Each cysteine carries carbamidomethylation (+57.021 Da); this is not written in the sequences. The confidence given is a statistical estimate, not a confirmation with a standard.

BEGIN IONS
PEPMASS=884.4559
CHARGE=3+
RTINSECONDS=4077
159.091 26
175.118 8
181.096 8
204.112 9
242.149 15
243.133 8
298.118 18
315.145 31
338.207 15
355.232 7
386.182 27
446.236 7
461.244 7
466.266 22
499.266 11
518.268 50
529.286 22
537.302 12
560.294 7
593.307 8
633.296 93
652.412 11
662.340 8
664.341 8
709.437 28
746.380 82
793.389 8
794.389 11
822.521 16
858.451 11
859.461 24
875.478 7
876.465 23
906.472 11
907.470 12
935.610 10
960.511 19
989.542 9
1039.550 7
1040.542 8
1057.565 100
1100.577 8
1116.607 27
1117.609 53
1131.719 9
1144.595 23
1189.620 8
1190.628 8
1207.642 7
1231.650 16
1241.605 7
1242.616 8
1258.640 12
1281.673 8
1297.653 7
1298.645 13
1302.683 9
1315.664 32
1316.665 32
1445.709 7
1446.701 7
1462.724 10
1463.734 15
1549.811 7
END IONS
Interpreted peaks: y1 175.12 | y4 461.24 | y5 518.27 | y6 633.30 | y7 746.38 | y8 859.46 | y9 960.51 | y10 1057.57 | y10++ 529.29 | y11 1144.60 | y12 1258.64 | y13 1315.66 | y14 1462.72 | b2 315.15 | b3 386.18 | b4 499.27 | b7 876.47 | b8 989.54 | b10 1189.62 | y10-H2O 1039.55 | y10-NH3 1040.54 | y12-NH3 1241.61 | y13-H2O 1297.65 | y13-NH3 1298.65 | y14-NH3 1445.71 | b2-NH3 298.12 | b7-H2O 858.45 | b9-H2O 1100.58 | LE internal 243.13 | Imm-W 159.09 | b10 M+1 1190.63 | y12-NH3 M+1 1242.62 | y13 M+1 1316.67 | y14-NH3 M+1 1446.70 | y14 M+1 1463.73
Possible identities:
1) WQALYTLLEAFGNSPTIIN(+0.98)GNATR (99%)
Mods: deamidation on N19
Chemical formula: C120H183N31O37
Monoisotopic mass: 2650.3391 Da
Precursor error: +2.5 ppm
Share of listed intensity explained: 68%
Bond coverage: 17 of 23
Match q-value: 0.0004
From protein: Unconventional myosin-XVIIIa (MYO18A, Q92614)
Organism: Homo sapiens
Precursor neutral mass: 2650.346 Da

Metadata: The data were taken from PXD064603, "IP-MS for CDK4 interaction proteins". The specimen is from Homo sapiens. Flag immunoprecipitation-mass spectrometry was used to find proteins that interact with CDK4, seeking deubiquitinases that control CDK4 stability. HEK-293T cells were transfected with Flag-tagged CDK4 or an empty Flag vector and the anti-Flag pull-downs were compared. Recorded for this sample: strain: HEK-293T; material: cells; genotype: Flag-CDK4 overexpression; treatment: anti-Flag immunoprecipitation; time: 48 h after transfection; extract: Flag M2-agarose pull-down, SDS-PAGE. The protease used was trypsin. Which instrument and fragmentation? Orbitrap Fusion Lumos and HCD.